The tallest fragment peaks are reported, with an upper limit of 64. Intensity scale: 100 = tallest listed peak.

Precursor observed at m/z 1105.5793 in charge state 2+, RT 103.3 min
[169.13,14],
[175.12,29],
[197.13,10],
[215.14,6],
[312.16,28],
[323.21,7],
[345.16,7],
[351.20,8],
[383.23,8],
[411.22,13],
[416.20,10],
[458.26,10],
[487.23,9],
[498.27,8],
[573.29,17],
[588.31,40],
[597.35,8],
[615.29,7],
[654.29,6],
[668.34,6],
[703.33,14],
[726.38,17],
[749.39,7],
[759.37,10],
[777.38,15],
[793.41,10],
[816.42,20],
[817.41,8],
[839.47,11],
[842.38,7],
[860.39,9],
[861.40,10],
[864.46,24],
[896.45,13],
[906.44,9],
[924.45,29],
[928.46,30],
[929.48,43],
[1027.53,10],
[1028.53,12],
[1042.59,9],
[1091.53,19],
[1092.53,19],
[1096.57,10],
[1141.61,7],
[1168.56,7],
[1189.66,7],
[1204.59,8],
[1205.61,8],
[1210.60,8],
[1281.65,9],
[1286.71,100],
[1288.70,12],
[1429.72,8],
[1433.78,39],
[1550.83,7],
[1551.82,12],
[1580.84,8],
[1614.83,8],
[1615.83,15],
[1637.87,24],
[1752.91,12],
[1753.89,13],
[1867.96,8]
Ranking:
* KTLDDGFFPFIILDAINDR (secure, 99%)
Mods: none
Chemical formula: C103H156N24O30
Matched intensity: 48%
Bond coverage: 12 of 18
Species: Homo sapiens
Residues whose order the peaks leave open: K1-D4, A15-D18
Fragment matches:
  175.12 y1
  197.13 int. TL-H2O
  215.14 int. TL
  458.26 b4
  573.29 b5
  588.31 y5
  703.33 y6
  749.39 a7
  759.37 b7-H2O
  777.38 b7
  816.42 y7
  896.45 a8
  906.44 b8-H2O
  924.45 b8
  1042.59 y9
  1096.57 precursor-H2O++
  1168.56 b10
  1189.66 y10
  1281.65 b11
  1286.71 y11
  1433.78 y12
  1580.84 y13
  1637.87 y14
  1752.91 y15

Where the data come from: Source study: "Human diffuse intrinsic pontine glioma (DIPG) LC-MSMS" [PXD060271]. This one is from Homo sapiens. Proteolysis was carried out with trypsin. The instrument was Q Exactive HF, and the fragmentation method was HCD.